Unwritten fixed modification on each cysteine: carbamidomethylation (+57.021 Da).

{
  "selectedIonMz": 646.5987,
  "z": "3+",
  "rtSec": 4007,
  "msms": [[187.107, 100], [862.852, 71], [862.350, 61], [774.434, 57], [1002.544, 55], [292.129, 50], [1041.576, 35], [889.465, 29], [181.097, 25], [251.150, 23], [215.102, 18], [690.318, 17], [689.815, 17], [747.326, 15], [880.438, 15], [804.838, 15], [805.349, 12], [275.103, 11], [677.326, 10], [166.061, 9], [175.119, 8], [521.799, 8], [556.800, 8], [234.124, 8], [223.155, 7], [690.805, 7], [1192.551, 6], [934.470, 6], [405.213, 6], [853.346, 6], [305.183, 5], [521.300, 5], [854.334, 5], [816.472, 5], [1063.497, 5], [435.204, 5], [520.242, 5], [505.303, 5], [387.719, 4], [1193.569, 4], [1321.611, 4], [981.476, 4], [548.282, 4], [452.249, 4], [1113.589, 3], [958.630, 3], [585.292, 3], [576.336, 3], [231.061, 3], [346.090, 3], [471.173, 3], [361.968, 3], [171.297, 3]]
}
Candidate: DVDDDGEEEEKELMER (confident, 99%)
Calculated monoisotopic mass: 1936.7844 Da
Source protein: ATP-binding cassette sub-family F member 1 (Abcf1, A0A9J7J6T0)
Protein's organism: Cricetulus griseus
Peak identities: y1 (175.119); y3 (435.204); y4 (548.282); y5 (677.326); y7 (934.470); y8 (1063.497); y9 (1192.551); y10 (1321.611); y11++ (689.815); y12++ (747.326); y13++ (804.838); y14++ (862.350); b2 (215.102); y14-H2O++ (853.346); a2 (187.107); internal-DDD (346.090); y11++ isotope (690.318); y14++ isotope (862.852)
Apparently also in the isolation window: YQLDPTASISAK, charge 2, m/z 647.34; its peaks: b2 (292.129); y3 (305.183); b3 (405.213); b4 (520.242); y6 (576.336); y8 (774.434); y9 (889.465); y10 (1002.544)

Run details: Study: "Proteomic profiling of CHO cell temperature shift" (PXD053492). Sampled organism(s): Cricetulus griseus. Recorded for this sample: strain: CHO-K1 (monoclonal antibody producing); material: cells; medium: SFM-II; treatment: 37 °C (no shift). The protease used was trypsin. Instrument = Orbitrap Eclipse; fragmentation = HCD.